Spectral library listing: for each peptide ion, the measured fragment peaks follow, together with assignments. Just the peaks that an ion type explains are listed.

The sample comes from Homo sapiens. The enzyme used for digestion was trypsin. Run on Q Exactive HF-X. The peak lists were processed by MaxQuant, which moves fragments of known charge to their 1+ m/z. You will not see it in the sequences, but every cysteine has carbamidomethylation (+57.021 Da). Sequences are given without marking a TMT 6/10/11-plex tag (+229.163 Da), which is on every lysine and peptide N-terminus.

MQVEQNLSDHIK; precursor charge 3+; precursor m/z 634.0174
pico m/z 101.071, int. 15 = immonium Q;
pico m/z 102.055, int. 12 = immonium E;
pico m/z 110.072, int. 70 = immonium H;
pico m/z 223.156, int. 10 = int HI-CO;
pico m/z 225.099, int. 5 = int DH-CO;
pico m/z 230.171, int. 85 = intact tag;
pico m/z 240.098, int. 7 = int EQ-H2O;
pico m/z 243.109, int. 4 = int QN;
pico m/z 251.151, int. 5 = int HI;
pico m/z 253.094, int. 8 = int DH;
pico m/z 258.109, int. 4 = int EQ;
pico m/z 322.116, int. 3 = int SDH-H2O;
pico m/z 333.217, int. 6 = a1;
pico m/z 340.126, int. 8 = int SDH;
pico m/z 361.212, int. 15 = b1;
pico m/z 376.277, int. 100 = y1;
pico m/z 414.744, int. 3 = y5++;
pico m/z 461.276, int. 4 = a2;
pico m/z 489.270, int. 50 = b2;
pico m/z 489.361, int. 62 = y2;
pico m/z 560.344, int. 11 = a3;
pico m/z 588.341, int. 45 = b3;
pico m/z 626.421, int. 54 = y3;
pico m/z 689.387, int. 8 = a4;
pico m/z 717.382, int. 56 = b4;
pico m/z 741.449, int. 14 = y4;
pico m/z 817.449, int. 3 = a5;
pico m/z 828.482, int. 21 = y5;
pico m/z 845.442, int. 13 = b5;
pico m/z 931.490, int. 5 = a6;
pico m/z 941.566, int. 4 = y6;
pico m/z 942.462, int. 3 = b6-NH3;
pico m/z 959.485, int. 11 = b6;
pico m/z 1257.605, int. 4 = b9-NH3;
pico m/z 1274.628, int. 13 = b9
Probability: 99%

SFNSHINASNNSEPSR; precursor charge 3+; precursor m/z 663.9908
pico m/z 110.071, int. 100 = immonium H;
pico m/z 112.087, int. 2 = immonium R-NH3;
pico m/z 158.093, int. 4 = y1-NH3;
pico m/z 175.119, int. 12 = y1;
pico m/z 185.092, int. 2 = int PS;
pico m/z 186.088, int. 2 = int NA;
pico m/z 197.104, int. 5 = int SH-CO;
pico m/z 202.083, int. 2 = int NS;
pico m/z 225.099, int. 2 = int SH;
pico m/z 228.135, int. 3 = int IN;
pico m/z 229.094, int. 1 = int NN;
pico m/z 230.171, int. 12 = intact tag;
pico m/z 245.125, int. 3 = y2-NH3;
pico m/z 299.172, int. 3 = int INA;
pico m/z 317.203, int. 5 = b1;
pico m/z 341.194, int. 1 = y3-H2O;
pico m/z 342.178, int. 18 = y3-NH3;
pico m/z 359.204, int. 28 = y3;
pico m/z 464.271, int. 9 = b2;
pico m/z 488.247, int. 3 = y4;
pico m/z 550.320, int. 4 = a3;
pico m/z 575.280, int. 6 = y5;
pico m/z 578.315, int. 32 = b3;
pico m/z 647.336, int. 19 = b4-H2O;
pico m/z 672.296, int. 2 = y6-NH3;
pico m/z 689.323, int. 5 = y6;
pico m/z 774.411, int. 77 = a5;
pico m/z 784.395, int. 13 = b5-H2O;
pico m/z 802.406, int. 48 = b5;
pico m/z 803.364, int. 5 = y7;
pico m/z 873.371, int. 2 = y8-NH3;
pico m/z 890.399, int. 15 = y8;
pico m/z 915.490, int. 6 = b6;
pico m/z 961.436, int. 6 = y9;
pico m/z 1001.536, int. 2 = a7;
pico m/z 1029.533, int. 17 = b7;
pico m/z 1058.455, int. 10 = y10-NH3;
pico m/z 1075.479, int. 37 = y10;
pico m/z 1100.571, int. 5 = b8;
pico m/z 1169.592, int. 1 = b9-H2O;
pico m/z 1171.541, int. 3 = y11-NH3;
pico m/z 1188.564, int. 11 = y11
Probability: 99%

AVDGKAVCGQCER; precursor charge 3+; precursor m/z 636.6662
pico m/z 101.071, int. 13 = immonium Q;
pico m/z 112.087, int. 6 = immonium R-NH3;
pico m/z 158.093, int. 7 = y1-NH3;
pico m/z 175.119, int. 34 = y1;
pico m/z 230.171, int. 89 = intact tag;
pico m/z 273.213, int. 7 = a1;
pico m/z 301.208, int. 16 = b1;
pico m/z 400.277, int. 7 = b2;
pico m/z 497.293, int. 9 = b3-H2O;
pico m/z 515.304, int. 29 = b3;
pico m/z 809.306, int. 7 = y6;
pico m/z 929.586, int. 6 = b5;
pico m/z 972.626, int. 6 = a6;
pico m/z 979.412, int. 6 = y8;
pico m/z 1000.621, int. 14 = b6;
pico m/z 1099.691, int. 15 = b7;
pico m/z 1316.745, int. 6 = b9;
pico m/z 1393.692, int. 43 = y10;
pico m/z 1444.803, int. 9 = b10;
pico m/z 1508.719, int. 8 = y11;
pico m/z 1607.787, int. 7 = y12;
pico m/z 1907.985, int. 100 = p
Probability: 99%

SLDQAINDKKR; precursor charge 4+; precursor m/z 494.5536
pico m/z 101.071, int. 5 = immonium Q;
pico m/z 112.087, int. 3 = immonium R-NH3;
pico m/z 158.093, int. 3 = y1-NH3;
pico m/z 175.119, int. 16 = y1;
pico m/z 230.171, int. 36 = intact tag;
pico m/z 289.208, int. 2 = a1;
pico m/z 317.203, int. 8 = b1;
pico m/z 430.287, int. 9 = b2;
pico m/z 545.315, int. 37 = b3;
pico m/z 607.886, int. 3 = y6-NH3++;
pico m/z 645.377, int. 2 = a4;
pico m/z 673.373, int. 15 = b4;
pico m/z 716.411, int. 2 = a5;
pico m/z 744.411, int. 10 = b5;
pico m/z 872.610, int. 5 = y3-NH3;
pico m/z 889.637, int. 26 = y3;
pico m/z 1004.664, int. 4 = y4;
pico m/z 1086.566, int. 4 = b8;
pico m/z 1101.681, int. 16 = y5-NH3;
pico m/z 1118.708, int. 8 = y5;
pico m/z 1231.791, int. 10 = y6;
pico m/z 1285.802, int. 4 = y7-NH3;
pico m/z 1302.830, int. 5 = y7;
pico m/z 1413.861, int. 13 = y8-NH3;
pico m/z 1430.888, int. 17 = y8;
pico m/z 1545.916, int. 6 = y9;
pico m/z 1658.999, int. 5 = y10;
pico m/z 1975.194, int. 100 = p
Probability: 99%